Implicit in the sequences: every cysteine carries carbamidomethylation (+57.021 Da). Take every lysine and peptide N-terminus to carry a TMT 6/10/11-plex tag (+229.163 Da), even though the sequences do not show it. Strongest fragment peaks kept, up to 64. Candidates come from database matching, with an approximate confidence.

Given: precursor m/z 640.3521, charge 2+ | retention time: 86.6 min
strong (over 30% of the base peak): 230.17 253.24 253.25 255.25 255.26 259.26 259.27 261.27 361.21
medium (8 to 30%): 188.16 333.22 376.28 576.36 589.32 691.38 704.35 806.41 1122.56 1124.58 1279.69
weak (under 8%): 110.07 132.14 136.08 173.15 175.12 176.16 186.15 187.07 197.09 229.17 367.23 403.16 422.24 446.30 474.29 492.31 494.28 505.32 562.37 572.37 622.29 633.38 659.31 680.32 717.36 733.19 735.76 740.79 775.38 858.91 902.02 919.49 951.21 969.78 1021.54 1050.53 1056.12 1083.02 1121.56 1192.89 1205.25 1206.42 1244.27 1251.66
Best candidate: MVEDAEK
Reliability: 0.95
Could also be: none
Modifications: only the fixed ones; Calculated monoisotopic mass: 1278.6895 Da; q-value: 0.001; Taxon: Mytilus galloprovincialis; Order not fixed by the main ion series: V2-E3
Peaks accounted for: 230.17 = tag ion, 333.22 = a1, 361.21 = b1, 376.28 = y1, 505.32 = y2, 576.36 = y3, 589.32 = b3, 691.38 = y4, 704.35 = b4, 775.38 = b5, 919.49 = y6, 1279.69 = p

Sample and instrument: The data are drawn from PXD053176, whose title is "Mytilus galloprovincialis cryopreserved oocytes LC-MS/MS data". Origin (species): Mytilus galloprovincialis. The peptides come from proteins digested with trypsin. MS instrument: LTQ Orbitrap Elite.